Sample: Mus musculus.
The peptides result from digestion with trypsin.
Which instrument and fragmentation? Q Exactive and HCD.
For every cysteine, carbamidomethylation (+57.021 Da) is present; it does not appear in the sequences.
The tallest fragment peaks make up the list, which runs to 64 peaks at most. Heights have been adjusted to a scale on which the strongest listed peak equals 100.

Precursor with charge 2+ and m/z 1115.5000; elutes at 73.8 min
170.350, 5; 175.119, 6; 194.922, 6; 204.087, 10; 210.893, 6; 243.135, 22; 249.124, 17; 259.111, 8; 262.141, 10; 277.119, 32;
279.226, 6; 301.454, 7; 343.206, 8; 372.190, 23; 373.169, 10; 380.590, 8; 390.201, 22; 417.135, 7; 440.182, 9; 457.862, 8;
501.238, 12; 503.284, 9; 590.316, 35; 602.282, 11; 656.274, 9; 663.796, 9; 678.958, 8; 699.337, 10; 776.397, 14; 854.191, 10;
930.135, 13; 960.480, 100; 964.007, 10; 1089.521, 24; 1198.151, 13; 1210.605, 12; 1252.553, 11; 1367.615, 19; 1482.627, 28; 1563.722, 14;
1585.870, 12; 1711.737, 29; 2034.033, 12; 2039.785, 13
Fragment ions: 960.480: y8+, 590.316: y5+, 277.119: b2+, 1711.737: y14+, 1482.627: y12+, 1089.521: y9+, 372.190: b3-H2O+, 390.201: b3+, 243.135: internal LE, 1367.615: y11+, 249.124: a2+, 776.397: y6+, 501.238: b4-H2O+, 602.282: b5-H2O+, 262.141: y2+, 373.169: y3-NH3+, 503.284: y4+, 259.111: b2-H2O+
Match: EFLETQDDYEPSWSLQDK - 0.99
Calculated monoisotopic mass: 2228.9750 Da | Error: +4.7 ppm | Bonds covered: 11 of 17 | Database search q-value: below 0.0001 | Source protein: ADP-ribosylation factor GTPase-activating protein 1 (Arfgap1, Q9EPJ9) | Taxon: Mus musculus | Observed mass: 2228.985 Da | Residues whose order the peaks leave open: E1-F2, T5-Q6, D8-Y9, P11-S12, L15-Q16, D17-K18